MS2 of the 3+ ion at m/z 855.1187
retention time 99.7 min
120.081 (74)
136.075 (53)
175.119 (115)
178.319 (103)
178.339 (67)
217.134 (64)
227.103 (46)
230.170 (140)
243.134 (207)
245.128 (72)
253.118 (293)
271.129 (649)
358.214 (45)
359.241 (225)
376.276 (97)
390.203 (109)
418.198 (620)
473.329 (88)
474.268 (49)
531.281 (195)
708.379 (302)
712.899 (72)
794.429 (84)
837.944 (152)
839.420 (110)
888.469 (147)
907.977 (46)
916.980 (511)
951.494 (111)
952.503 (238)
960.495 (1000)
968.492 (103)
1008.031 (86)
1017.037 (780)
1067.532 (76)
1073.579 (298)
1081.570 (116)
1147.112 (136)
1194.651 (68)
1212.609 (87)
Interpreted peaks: nothing assigned
Best match: none found

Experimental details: Material from Homo sapiens was analysed. The sample: material: cultured cells. Proteolytic enzyme: trypsin. Fragmentation: HCD; instrument: Orbitrap Fusion Lumos.